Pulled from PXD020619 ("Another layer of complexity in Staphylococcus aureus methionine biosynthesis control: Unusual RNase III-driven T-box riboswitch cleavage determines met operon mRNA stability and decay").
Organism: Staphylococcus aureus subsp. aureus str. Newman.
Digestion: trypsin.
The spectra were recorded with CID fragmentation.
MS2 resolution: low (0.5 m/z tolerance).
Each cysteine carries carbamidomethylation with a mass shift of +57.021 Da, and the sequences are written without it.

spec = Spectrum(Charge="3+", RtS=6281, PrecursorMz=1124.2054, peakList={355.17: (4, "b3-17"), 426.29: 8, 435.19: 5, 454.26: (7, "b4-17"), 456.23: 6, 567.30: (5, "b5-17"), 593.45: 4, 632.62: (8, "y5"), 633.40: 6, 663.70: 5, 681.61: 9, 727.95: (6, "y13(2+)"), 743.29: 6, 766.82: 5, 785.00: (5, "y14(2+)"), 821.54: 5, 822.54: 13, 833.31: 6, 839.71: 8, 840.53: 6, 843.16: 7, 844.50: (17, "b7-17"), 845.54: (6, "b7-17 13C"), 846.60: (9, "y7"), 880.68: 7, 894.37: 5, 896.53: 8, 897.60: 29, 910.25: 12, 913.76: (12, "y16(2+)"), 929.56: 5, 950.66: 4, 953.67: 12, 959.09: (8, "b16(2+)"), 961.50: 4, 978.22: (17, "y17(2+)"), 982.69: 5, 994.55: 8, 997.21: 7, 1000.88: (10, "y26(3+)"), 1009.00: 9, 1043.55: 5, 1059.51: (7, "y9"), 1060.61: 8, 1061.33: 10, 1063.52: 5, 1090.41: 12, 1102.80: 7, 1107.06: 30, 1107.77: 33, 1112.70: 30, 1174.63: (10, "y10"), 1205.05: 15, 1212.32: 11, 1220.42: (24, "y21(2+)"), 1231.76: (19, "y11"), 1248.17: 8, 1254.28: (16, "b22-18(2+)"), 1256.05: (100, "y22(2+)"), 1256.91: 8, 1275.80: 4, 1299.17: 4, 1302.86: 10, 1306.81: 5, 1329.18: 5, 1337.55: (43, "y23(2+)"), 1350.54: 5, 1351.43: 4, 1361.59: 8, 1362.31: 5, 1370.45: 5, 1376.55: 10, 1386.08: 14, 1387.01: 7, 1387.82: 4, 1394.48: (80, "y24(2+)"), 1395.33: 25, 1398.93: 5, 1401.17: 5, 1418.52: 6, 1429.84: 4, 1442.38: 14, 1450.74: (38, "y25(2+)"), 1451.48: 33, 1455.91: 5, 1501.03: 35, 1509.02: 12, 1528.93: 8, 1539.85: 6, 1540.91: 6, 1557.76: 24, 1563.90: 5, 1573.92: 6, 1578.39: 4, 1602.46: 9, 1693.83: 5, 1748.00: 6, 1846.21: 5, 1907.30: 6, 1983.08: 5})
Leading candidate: QENVLNYANEQLEEQNSK(+8.01)GDNVVDINSYK(+8.01) (prob. 99%)
Monoisotopic mass: 3369.5932 Da; Precursor mass error: +0.4 ppm; Intensity explained: 38%; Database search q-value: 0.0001; Organism: Staphylococcus aureus; Measured neutral mass: 3369.594 Da